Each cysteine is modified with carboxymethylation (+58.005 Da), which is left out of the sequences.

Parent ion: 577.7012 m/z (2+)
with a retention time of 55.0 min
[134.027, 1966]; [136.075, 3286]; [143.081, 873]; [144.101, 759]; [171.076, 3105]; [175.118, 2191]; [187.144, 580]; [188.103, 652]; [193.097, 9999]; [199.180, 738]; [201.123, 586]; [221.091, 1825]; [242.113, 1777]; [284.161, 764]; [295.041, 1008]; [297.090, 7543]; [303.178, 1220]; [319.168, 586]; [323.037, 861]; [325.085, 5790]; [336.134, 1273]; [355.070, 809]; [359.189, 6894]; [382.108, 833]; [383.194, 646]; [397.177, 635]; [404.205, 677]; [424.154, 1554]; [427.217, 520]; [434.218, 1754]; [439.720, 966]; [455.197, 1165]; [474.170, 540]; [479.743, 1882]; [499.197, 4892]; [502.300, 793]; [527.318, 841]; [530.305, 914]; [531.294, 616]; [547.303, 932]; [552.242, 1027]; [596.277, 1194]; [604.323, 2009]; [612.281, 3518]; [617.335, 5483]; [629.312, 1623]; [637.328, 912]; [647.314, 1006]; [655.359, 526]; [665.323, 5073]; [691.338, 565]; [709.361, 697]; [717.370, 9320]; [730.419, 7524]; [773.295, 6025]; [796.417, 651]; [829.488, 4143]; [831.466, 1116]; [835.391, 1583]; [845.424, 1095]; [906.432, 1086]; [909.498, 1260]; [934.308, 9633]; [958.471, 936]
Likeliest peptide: GYCCIYCR (confidence 99%)
Modifications: only the fixed ones; Formula: C47H67N11O17S3; Calculated mass: 1153.3879 Da; Mass error: -0.0 ppm; Share of listed intensity explained: 30%; Bonds covered: 6 of 7; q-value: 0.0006; Precursor neutral mass: 1153.388 Da
Assigned peaks:
[134.027, 1966] <n/a>; [136.075, 3286] <immonium Y>; [143.081, 873] <n/a>; [144.101, 759] <n/a>; [171.076, 3105] <n/a>; [175.118, 2191] <y1>; [187.144, 580] <n/a>; [188.103, 652] <n/a>; [193.097, 9999] <a2>; [199.180, 738] <n/a>; [201.123, 586] <n/a>; [221.091, 1825] <b2>; [242.113, 1777] <n/a>; [284.161, 764] <n/a>; [295.041, 1008] <n/a>; [297.090, 7543] <n/a>; [303.178, 1220] <n/a>; [319.168, 586] <n/a>; [323.037, 861] <n/a>; [325.085, 5790] <n/a>; [336.134, 1273] <y2>; [355.070, 809] <n/a>; [359.189, 6894] <n/a>; [382.108, 833] <b3>; [383.194, 646] <n/a>; [397.177, 635] <n/a>; [404.205, 677] <n/a>; [424.154, 1554] <n/a>; [427.217, 520] <n/a>; [434.218, 1754] <n/a>; [439.720, 966] <n/a>; [455.197, 1165] <n/a>; [474.170, 540] <n/a>; [479.743, 1882] <n/a>; [499.197, 4892] <y3>; [502.300, 793] <n/a>; [527.318, 841] <n/a>; [530.305, 914] <n/a>; [531.294, 616] <n/a>; [547.303, 932] <n/a>; [552.242, 1027] <n/a>; [596.277, 1194] <n/a>; [604.323, 2009] <n/a>; [612.281, 3518] <y4>; [617.335, 5483] <n/a>; [629.312, 1623] <n/a>; [637.328, 912] <n/a>; [647.314, 1006] <n/a>; [655.359, 526] <n/a>; [665.323, 5073] <n/a>; [691.338, 565] <n/a>; [709.361, 697] <n/a>; [717.370, 9320] <n/a>; [730.419, 7524] <n/a>; [773.295, 6025] <y5>; [796.417, 651] <n/a>; [829.488, 4143] <n/a>; [831.466, 1116] <n/a>; [835.391, 1583] <n/a>; [845.424, 1095] <n/a>; [906.432, 1086] <n/a>; [909.498, 1260] <n/a>; [934.308, 9633] <y6>; [958.471, 936] <n/a>

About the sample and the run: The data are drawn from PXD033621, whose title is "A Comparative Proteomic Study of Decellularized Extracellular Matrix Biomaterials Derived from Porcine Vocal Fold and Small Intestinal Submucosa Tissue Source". Species: Sus scrofa. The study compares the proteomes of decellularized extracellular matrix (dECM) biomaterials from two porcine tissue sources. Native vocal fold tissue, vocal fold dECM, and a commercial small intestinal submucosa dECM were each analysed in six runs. The sample: material: vocal fold; treatment: decellularized. The proteins underwent trypsin digestion. The instrument was Orbitrap Fusion.